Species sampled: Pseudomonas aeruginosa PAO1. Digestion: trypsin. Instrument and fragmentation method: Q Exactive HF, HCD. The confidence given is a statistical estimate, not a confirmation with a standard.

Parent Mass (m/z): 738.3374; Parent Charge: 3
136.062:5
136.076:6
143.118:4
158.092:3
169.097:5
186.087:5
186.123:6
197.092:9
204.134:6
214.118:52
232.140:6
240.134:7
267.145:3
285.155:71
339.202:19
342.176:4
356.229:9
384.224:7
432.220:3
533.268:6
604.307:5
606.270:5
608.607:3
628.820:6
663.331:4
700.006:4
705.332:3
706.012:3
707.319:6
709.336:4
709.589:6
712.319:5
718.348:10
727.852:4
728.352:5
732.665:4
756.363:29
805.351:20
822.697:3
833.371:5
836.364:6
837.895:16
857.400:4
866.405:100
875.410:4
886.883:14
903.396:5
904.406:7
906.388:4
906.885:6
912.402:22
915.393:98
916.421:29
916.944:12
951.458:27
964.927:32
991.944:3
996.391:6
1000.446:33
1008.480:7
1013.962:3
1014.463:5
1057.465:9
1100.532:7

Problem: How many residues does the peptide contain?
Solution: Length: 21 residues.

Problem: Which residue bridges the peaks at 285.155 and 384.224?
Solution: Delta = 99.069; match: valine (V) (residue mass 99.068).

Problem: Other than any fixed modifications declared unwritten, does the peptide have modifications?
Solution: The answer is yes: phosphorylation on S9.

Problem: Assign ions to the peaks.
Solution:
Imm-Y	136.076
y1-17	158.092
internal NA	186.087
a2	186.123
b2-17	197.092
b2	214.118
y2	232.140
b3-18	267.145
b3	285.155
internal NAVG	342.176
a4	356.229
b4	384.224
y4	432.220
y5	533.268
b6	604.307
y12(2+)	628.820
y13-98(2+)	663.331
y13(2+)	712.319
y7	718.348
y14-98(2+)	727.852
y14-98(2+) 13C	728.352
precursor-17(3+)	732.665
b15-98(2+)	756.363
b15(2+)	805.351
y8	833.371
y16-98(2+)	837.895
y17-98(2+)	866.405
y16(2+)	886.883
y9	904.406
y17-18(2+)	906.388
y17-17(2+)	906.885
y17(2+)	915.393
y19-98(2+)	951.458
y18(2+)	964.927
y19(2+)	1000.446
y20-98(2+)	1008.480
y20(2+)	1057.465
y11	1100.532

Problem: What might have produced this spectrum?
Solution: VNAVGYGES(ph)RPVADNATAEGR
Confidence: very strong

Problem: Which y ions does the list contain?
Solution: y2, y4, y5, y7, y8, y9, y11, y12, y13, y16, y17, y18, y19 and y20.

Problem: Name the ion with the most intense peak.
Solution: It is y17-98(2+) at m/z 866.405: the last 17 residues (GYGESRPVADNATAEGR), charge 2+ after loss of phosphoric acid.

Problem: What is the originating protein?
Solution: Outer membrane porin F (oprF, P13794), residues 315 to 335.